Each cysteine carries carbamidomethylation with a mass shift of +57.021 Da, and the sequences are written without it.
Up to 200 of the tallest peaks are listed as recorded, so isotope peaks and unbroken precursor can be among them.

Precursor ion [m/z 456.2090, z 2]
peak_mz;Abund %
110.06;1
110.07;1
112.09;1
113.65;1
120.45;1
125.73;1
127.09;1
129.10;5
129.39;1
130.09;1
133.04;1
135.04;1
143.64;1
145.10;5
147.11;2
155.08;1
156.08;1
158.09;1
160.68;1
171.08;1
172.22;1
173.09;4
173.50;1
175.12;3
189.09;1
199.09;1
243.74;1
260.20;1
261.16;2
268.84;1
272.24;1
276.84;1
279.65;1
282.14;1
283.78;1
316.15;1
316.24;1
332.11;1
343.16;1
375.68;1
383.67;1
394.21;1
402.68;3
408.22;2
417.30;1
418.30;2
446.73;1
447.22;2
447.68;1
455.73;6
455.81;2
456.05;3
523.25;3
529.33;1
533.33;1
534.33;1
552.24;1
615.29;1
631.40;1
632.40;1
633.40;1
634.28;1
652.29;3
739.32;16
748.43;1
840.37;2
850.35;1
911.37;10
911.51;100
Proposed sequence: ATSEDFNK 99%
Modifications: none
Molecular formula: C38H58N10O16
Monoisotopic mass: 910.4032 Da
Precursor mass error: +0.2 ppm
Intensity explained: 23%
Backbone bonds with an ion: 7 of 7
Protein match: Engulfment and cell motility protein 1 (ELMO1, Q92556)
Location: 472-479
Taxon: Homo sapiens
Observed mass: 910.403 Da
Order not fixed by the main ion series: none
Annotated peaks: 129.10: y1-H2O | 130.09: y1-NH3 | 145.10: a2 | 147.11: y1 | 155.08: b2-H2O | 173.09: b2 | 261.16: y2 | 332.11: internal SED | 408.22: y3 | 523.25: y4 | 634.28: y5-H2O | 652.29: y5 | 739.32: y6 | 840.37: y7

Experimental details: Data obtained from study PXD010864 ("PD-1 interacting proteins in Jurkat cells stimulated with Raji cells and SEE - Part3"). The sample derives from Homo sapiens. The peptides come from proteins digested with trypsin. The measurements were made on Orbitrap Fusion Lumos. Processing: isotope clusters collapsed and converted to charge 1; other peaks left as measured.